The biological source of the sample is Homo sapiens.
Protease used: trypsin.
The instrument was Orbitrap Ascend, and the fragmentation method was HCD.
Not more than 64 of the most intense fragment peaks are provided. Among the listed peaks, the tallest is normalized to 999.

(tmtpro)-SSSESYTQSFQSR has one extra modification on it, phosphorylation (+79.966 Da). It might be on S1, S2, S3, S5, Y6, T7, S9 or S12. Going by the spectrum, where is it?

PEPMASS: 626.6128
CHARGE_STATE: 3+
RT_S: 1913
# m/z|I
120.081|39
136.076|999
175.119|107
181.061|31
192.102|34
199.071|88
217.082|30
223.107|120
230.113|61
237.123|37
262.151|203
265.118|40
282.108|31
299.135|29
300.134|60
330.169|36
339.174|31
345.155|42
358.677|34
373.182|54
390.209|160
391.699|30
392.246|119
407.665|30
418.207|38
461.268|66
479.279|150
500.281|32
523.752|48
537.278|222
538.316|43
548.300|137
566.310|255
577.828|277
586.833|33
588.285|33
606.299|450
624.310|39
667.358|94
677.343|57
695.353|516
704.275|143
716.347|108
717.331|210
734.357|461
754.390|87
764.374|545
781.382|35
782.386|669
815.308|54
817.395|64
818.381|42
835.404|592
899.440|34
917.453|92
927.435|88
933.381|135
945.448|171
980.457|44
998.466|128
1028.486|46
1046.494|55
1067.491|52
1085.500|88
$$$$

S9 carries the modification: (tmtpro)-SSSESYTQS(ph)FQSR. The assignment to S9 agrees with y5 at 704.275 and b7 at 1046.494, while the assignment to T7 does not. When tested against y5 at 704.275, y7 at 933.381 and b6 at 945.448, the placement at S9 holds and the placement at Y6 does not. What is seen for y2 at 262.151, y3 at 390.209 and y4 at 537.278 fits S9 and does not fit S12.

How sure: firm
Labelled peaks: 120.081 (immonium F), 136.076 (immonium Y), 175.119 (y1), 199.071 (internal-SE-H2O), 217.082 (internal-SE), 230.113 (internal-TQ), 237.123 (internal-YT-CO), 262.151 (y2), 265.118 (internal-YT), 373.182 (y3-NH3), 390.209 (y3), 392.246 (b1), 407.665 (y6-H2O 2+), 418.207 (y7-H3PO4 2+), 461.268 (b2-H2O), 479.279 (b2), 537.278 (y4), 538.316 (a3), 548.300 (b3-H2O), 566.310 (b3), 606.299 (y5-H3PO4), 667.358 (a4), 677.343 (b4-H2O), 695.353 (b4), 704.275 (y5), 734.357 (y6-H3PO4), 754.390 (a5), 764.374 (b5-H2O), 782.386 (b5), 815.308 (y6-NH3), 835.404 (y7-H3PO4), 917.453 (a6), 927.435 (b6-H2O), 933.381 (y7), 945.448 (b6), 998.466 (y8-H3PO4), 1028.486 (b7-H2O), 1046.494 (b7), 1085.500 (y9-H3PO4)